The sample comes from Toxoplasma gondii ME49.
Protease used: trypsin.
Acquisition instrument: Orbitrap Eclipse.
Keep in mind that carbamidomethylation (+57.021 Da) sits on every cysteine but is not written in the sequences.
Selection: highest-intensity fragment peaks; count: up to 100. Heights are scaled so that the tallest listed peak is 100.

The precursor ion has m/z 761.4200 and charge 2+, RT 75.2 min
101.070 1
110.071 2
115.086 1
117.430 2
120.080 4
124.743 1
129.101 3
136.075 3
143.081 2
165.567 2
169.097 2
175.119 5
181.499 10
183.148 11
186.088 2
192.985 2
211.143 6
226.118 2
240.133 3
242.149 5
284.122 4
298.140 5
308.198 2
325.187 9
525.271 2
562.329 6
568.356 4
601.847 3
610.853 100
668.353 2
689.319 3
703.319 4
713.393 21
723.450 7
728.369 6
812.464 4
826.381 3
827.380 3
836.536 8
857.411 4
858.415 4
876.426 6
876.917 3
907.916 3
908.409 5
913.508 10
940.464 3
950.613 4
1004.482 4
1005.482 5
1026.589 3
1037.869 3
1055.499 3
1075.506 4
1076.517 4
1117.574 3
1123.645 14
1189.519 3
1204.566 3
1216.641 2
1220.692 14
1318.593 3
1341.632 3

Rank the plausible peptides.
DSVPPLTVPVGEGVR
Match confidence: 0.99

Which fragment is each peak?
610.85 y12^2+ | 713.39 y7 | 1220.69 y12 | 1123.65 y11 | 183.15 PL-CO internal | 913.51 y9 | 562.33 y11^2+ | 211.14 PL internal | 175.12 y1 | 284.12 b3-H2O | 812.46 y8 | 1026.59 y10 | 601.85 y12-H2O^2+ | 308.20 PPL internal

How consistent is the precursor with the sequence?
Calc. m/z 761.4172, error +3.7 ppm.

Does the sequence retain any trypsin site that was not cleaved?
Zero.